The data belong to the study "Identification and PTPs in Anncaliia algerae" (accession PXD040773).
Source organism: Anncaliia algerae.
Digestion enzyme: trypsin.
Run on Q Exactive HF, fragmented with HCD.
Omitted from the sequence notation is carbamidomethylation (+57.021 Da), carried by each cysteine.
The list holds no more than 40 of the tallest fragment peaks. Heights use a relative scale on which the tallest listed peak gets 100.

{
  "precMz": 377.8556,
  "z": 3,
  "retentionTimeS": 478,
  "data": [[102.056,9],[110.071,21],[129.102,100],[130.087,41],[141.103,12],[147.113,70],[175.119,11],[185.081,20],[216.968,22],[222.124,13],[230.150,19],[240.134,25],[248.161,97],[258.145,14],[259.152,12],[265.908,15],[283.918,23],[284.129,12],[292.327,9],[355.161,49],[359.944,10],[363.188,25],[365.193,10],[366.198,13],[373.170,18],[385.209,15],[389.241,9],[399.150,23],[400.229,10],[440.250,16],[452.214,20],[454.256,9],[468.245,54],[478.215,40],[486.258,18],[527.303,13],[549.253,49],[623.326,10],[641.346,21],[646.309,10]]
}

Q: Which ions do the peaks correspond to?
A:
y1 +K: 147.113
y2 +T: 248.161
y3 +D: 363.188
y4 +D: 478.215
y5 +A: 549.253
y6 +P: 646.309
b2 +EK: 258.145
b3 +D: 373.170
b4 +L: 486.258
y1-18: 129.102
y1-17: 130.087
b2-18: 240.134
b3-18: 355.161
b4-18: 468.245
a1: 102.056
a2: 230.150
int PADD: 399.150

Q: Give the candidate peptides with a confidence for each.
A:
1. EKDLPADDTK	very strong

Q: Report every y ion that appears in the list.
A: y1, y2, y3, y4, y5 and y6.

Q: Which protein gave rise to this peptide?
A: Uncharacterized protein (H312_00433, A0A059F5D5), residues 364 to 373.

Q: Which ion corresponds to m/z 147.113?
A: The peak at m/z 147.113 is the ion y1, which here means the last residue (K), charge 1+.